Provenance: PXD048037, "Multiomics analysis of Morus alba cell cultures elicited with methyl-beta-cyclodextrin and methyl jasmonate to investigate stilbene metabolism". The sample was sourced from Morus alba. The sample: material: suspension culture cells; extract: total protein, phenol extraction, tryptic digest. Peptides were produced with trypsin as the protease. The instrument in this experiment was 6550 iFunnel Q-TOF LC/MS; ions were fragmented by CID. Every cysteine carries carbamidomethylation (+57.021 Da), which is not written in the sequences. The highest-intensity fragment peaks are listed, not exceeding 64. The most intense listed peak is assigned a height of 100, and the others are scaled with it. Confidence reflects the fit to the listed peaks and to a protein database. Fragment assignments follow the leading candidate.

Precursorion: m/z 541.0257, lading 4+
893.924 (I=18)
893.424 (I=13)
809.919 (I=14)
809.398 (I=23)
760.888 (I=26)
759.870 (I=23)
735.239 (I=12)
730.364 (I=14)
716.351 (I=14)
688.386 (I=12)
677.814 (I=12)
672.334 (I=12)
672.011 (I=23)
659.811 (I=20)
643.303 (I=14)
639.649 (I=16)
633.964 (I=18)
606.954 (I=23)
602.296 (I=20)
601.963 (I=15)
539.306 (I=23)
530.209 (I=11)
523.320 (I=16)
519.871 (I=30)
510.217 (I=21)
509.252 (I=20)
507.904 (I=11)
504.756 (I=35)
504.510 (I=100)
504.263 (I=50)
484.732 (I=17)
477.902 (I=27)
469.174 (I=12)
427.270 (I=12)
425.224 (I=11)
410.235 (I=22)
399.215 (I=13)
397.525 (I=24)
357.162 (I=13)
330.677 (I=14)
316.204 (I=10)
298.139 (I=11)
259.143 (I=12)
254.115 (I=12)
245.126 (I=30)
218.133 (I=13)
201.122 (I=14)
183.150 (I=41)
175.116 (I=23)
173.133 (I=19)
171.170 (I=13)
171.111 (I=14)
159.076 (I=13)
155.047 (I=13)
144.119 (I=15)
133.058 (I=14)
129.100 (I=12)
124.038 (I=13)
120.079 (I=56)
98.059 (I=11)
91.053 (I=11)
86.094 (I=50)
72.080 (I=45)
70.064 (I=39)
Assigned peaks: {"imm(P)": 70.064, "imm(V)": 72.080, "imm(L/I)": 86.094, "imm(F)": 120.079, "y1": 175.116, "b2": 245.126, "y11+++": 477.902, "y15+++": 601.963, "y15+++ iso1": 602.296, "y16+++": 639.649, "y10++": 659.811, "y17+++": 672.011, "y11++": 716.351, "b7": 730.364, "y12++": 759.870, "y13++": 809.398, "y15-H2O++": 893.424, "y15-NH3++": 893.924}
Match: FPLGEVSLEEREDEEVKR (good, 90%)
Mods: none | Molecular formula: C93H149N25O34 | Theoretical neutral mass: 2160.0699 Da | Mass error: +1.8 ppm | Bonds covered: 8 of 17 | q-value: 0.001 | Source protein: Outer envelope pore protein 37 (L484_020346, W9RFB9) | Precursor neutral mass: 2160.074 Da